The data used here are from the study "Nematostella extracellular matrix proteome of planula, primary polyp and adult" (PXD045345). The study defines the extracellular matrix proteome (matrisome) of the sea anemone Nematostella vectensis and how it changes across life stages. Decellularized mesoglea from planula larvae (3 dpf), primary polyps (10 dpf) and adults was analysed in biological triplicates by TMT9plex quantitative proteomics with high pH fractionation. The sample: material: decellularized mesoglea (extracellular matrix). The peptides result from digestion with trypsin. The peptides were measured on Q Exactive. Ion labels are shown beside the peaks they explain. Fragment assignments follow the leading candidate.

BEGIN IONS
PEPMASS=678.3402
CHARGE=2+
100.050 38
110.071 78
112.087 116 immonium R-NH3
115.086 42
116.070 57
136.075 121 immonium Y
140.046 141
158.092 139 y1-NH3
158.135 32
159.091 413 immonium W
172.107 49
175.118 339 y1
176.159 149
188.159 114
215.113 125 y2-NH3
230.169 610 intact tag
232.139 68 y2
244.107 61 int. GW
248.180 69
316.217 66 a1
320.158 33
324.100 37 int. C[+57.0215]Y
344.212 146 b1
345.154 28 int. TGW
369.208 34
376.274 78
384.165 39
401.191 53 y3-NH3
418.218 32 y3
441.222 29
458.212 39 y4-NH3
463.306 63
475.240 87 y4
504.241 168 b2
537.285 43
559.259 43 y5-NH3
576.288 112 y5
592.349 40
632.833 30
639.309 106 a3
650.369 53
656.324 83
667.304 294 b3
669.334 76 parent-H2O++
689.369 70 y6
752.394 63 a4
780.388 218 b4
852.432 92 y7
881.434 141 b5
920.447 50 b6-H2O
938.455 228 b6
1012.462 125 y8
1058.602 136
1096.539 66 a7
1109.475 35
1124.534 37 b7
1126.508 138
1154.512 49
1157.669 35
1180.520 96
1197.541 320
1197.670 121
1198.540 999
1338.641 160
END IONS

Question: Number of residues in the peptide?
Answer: The peptide has 9 residues.

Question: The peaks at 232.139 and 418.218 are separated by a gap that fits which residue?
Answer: The spacing of 186.079 matches tryptophan (W), whose residue mass is 186.079.

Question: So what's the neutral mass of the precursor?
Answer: That works out to 1354.666 Da: (m/z − 1.00728) × 2.

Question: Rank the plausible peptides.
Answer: [+229.1629]-NC[+57.0215]YITGWGR
Confidence in the match: 99%
Other candidates: none close

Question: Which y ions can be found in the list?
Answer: y1, y2, y3, y4, y5, y6, y7 and y8.

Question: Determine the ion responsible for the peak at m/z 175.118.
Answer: The annotation at m/z 175.118 is y1, which stands for the last residue (R), charge 1+.

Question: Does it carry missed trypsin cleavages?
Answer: None present.